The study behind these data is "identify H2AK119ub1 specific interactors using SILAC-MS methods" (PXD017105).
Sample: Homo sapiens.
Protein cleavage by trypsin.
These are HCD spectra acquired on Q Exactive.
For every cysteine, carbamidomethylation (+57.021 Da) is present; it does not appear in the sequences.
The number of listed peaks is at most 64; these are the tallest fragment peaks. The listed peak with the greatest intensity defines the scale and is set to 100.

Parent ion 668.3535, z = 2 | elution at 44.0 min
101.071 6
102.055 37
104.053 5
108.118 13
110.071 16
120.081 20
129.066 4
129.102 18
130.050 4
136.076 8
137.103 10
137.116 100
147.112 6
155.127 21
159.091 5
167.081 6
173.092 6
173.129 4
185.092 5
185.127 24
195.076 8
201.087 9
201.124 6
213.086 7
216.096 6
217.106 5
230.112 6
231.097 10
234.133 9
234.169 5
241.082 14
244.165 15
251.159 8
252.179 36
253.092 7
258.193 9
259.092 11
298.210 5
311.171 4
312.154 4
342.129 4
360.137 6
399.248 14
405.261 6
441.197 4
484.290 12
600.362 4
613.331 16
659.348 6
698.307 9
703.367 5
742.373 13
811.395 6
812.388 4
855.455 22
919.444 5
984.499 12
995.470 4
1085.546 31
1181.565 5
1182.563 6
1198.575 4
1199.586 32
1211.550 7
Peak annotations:
imm. E 102.055
imm. W 159.091
y1 185.127
b2-17 234.133
b2 251.159
y2 298.210
y3 484.290
y4 613.331
parent-18(2+) 659.348
y5 742.373
y6 855.455
y7 984.499
y8 1085.546
y9-17 1182.563
y9 1199.586
Candidates, best first:
  K[+8.0142]NTELEEWLR[+10.0083] | 0.99
PTMs: a heavy SILAC label on K1 and a heavy SILAC label on R10
Molecular formula: C46[13C]12H92N10[15N]6O19
Theoretical neutral mass: 1334.6949 Da
Intensity explained: 32%
Taxon: Homo sapiens